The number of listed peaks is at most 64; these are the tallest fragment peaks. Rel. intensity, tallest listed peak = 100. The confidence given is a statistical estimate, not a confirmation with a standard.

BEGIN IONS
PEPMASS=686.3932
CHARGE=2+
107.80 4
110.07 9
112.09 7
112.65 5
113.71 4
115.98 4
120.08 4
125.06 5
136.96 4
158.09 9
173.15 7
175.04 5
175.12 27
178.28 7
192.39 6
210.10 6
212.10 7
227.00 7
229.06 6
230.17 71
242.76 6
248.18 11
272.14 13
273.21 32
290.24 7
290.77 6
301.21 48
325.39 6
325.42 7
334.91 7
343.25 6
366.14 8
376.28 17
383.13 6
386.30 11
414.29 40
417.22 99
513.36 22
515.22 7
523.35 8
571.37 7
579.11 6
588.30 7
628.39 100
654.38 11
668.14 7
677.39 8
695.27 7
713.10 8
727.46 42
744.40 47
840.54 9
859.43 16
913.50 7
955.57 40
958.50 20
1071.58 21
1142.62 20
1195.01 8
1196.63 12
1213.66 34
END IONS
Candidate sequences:
#1 [+229.1629]-AIVDVIDQNR | almost certain, 99%
Modified residues: a TMT 6/10/11-plex tag on the N-terminus
Chemical formula: C56[13C]4H103N16[15N]O19
Theoretical neutral mass: 1370.7721 Da
Precursor mass error: -0.2 ppm
Matched intensity: 68%
Backbone bonds with an ion: 8 of 9
Measured neutral mass: 1370.772 Da
Peptide ends: one end was not made by the enzyme
Annotation: 112.09 [imm R-NH3], 158.09 [y1-NH3], 175.12 [y1], 230.17 [whole tag], 272.14 [y2-NH3], 273.21 [a1], 301.21 [b1], 386.30 [a2], 414.29 [b2], 417.22 [y3], 513.36 [b3], 515.22 [y4-NH3], 628.39 [b4], 677.39 [parent-H2O++], 727.46 [b5], 744.40 [y6], 840.54 [b6], 859.43 [y7], 955.57 [b7], 958.50 [y8], 1071.58 [y9]

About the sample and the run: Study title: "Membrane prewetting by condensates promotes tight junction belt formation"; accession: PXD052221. The sample derives from Canis lupus familiaris. The sample: strain: MDCK-II. Digestion enzyme: trypsin. The mass spectrometer was Orbitrap Fusion Lumos.